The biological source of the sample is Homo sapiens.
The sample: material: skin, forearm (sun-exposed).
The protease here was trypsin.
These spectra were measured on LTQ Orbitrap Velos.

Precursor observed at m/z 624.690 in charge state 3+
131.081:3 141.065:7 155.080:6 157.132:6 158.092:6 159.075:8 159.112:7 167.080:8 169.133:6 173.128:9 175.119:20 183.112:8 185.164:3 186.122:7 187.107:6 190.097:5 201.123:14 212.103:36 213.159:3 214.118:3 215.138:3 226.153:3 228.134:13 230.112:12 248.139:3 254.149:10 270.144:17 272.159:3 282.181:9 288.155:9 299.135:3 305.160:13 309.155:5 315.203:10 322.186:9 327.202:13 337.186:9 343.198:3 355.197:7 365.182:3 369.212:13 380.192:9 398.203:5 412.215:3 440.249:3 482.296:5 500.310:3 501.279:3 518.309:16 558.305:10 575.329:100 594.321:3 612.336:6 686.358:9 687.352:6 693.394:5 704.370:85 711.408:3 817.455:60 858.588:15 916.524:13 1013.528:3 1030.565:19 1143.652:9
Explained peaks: 175.119 is y1; 322.186 is y2; 518.309 is y4; 575.329 is y5; 704.370 is y6; 817.455 is y7; 916.524 is y8; 1030.565 is y9; 1143.652 is y10; 159.075 is b2; 230.112 is b3; 343.198 is b4; 158.092 is y1-NH3; 305.160 is y2-NH3; 501.279 is y4-NH3; 558.305 is y5-NH3; 686.358 is y6-H2O; 687.352 is y6-NH3; 141.065 is b2-H2O; 212.103 is b3-H2O; 412.215 is b5-H2O; 612.336 is b7-H2O; 711.408 is b8-H2O; 131.081 is a2; 315.203 is a4; 155.080 is int GP; 159.112 is int SV-CO; 173.128 is int IS-CO; 183.112 is int IS-H2O; 185.164 is int VL-CO; 186.122 is int NV-CO; 187.107 is int SV; 201.123 is int IS; 213.159 is int VL; 214.118 is int NV; 228.134 is int LN; 254.149 is int GPV; 270.144 is int SVT-H2O; 272.159 is int SAI; 288.155 is int SVT; 327.202 is int VLN
Leading candidate: ASAISVTVLNVIEGPVFR (99%)
Modified residues: none
Molecular formula: C85H142N22O25
Monoisotopic mass: 1871.0516 Da
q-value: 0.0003
Protein: Desmoglein-1 (DSG1, Q02413)
Residues: 369-386
Species: Homo sapiens
Neutral mass: 1871.048 Da
Order not shown by the fragments: A1-S2, S5-V8, P15-V16